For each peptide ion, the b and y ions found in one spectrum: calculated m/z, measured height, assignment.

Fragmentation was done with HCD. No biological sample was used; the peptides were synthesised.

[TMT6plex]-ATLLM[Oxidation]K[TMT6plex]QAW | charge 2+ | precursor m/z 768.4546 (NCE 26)
#1 301.207 : 2900 <b1>
#2 402.255 : 1899 <b2>
#3 515.339 : 2500 <b3>
#4 566.862 : 1000 <b6^2>
#5 628.423 : 2600 <b4>
#6 630.891 : 4800 <b7^2>
#7 666.410 : 10000 <b8^2>
#8 761.451 : 5098 <y4>
#9 908.486 : 1400 <y5>
#10 1021.570 : 1100 <y6>
#11 1132.716 : 300 <b6>
#12 1134.654 : 900 <y7>
#13 1235.702 : 1600 <y8>

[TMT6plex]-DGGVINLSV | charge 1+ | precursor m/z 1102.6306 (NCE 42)
#1 205.118 : 100 <y2>
#2 345.197 : 4399 <b1>
#3 402.219 : 1801 <b2>
#4 459.240 : 10000 <b3>
#5 558.308 : 5698 <b4>
#6 671.393 : 1400 <b5>
#7 785.435 : 1400 <b6>

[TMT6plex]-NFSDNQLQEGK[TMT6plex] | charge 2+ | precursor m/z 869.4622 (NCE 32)
#1 344.213 : 5698 <b1>
#2 376.276 : 2300 <y1>
#3 433.297 : 8701 <y2>
#4 491.282 : 3101 <b2>
#5 562.340 : 4600 <y3>
#6 578.314 : 1899 <b3>
#7 690.398 : 4700 <y4>
#8 693.341 : 10000 <b4>
#9 803.482 : 3101 <y5>
#10 807.383 : 2500 <b5>
#11 931.541 : 1200 <y6>
#12 935.442 : 4700 <b6>
#13 1045.584 : 6099 <y7>
#14 1048.526 : 3201 <b7>
#15 1160.611 : 1500 <y8>
#16 1176.585 : 2900 <b8>
#17 1247.643 : 2700 <y9>
#18 1305.627 : 3301 <b9>
#19 1362.649 : 900 <b10>
#20 1394.711 : 2100 <y10>

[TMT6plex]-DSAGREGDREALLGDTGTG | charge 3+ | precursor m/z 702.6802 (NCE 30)
#1 177.087 : 3601 <y2>
#2 234.108 : 800 <y3>
#3 345.197 : 2400 <b1>
#4 358.698 : 2400 <b5^2>
#5 423.219 : 1200 <b6^2>
#6 509.244 : 10000 <b8^2>
#7 587.294 : 800 <b9^2>
#8 651.815 : 800 <b10^2>
#9 687.334 : 400 <b11^2>
#10 881.422 : 800 <y18^2>
#11 886.442 : 1200 <b15^2>
#12 965.477 : 400 <b17^2>
#13 1089.553 : 1200 <y11>

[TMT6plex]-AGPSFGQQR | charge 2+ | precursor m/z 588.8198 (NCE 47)
#1 175.119 : 10000 <y1>
#2 301.207 : 5898 <b1>
#3 303.178 : 1200 <y2>
#4 358.229 : 5698 <b2>
#5 431.236 : 500 <y3>
#6 455.282 : 600 <b3>
#7 488.258 : 1700 <y4>
#8 542.314 : 8301 <b4>
#9 635.326 : 1200 <y5>
#10 689.382 : 2300 <b5>
#11 722.358 : 900 <y6>
#12 746.403 : 2700 <b6>
#13 819.411 : 1200 <y7>
#14 874.462 : 600 <b7>
#15 876.432 : 1899 <y8>

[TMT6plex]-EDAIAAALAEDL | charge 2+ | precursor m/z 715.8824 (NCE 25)
#1 132.102 : 714 <y1>
#2 247.129 : 1857 <y2>
#3 376.171 : 1000 <y3>
#4 447.209 : 1000 <y4>
#5 545.277 : 286 <b3>
#6 560.293 : 1143 <y5>
#7 631.330 : 286 <y6>
#8 658.361 : 1428 <b4>
#9 702.367 : 143 <y7>
#10 729.398 : 2143 <b5>
#11 773.404 : 286 <y8>
#12 800.435 : 3570 <b6>
#13 871.472 : 10000 <b7>
#14 984.556 : 4285 <b8>
#15 1055.593 : 2286 <b9>
#16 1184.636 : 571 <b10>
#17 1299.663 : 286 <b11>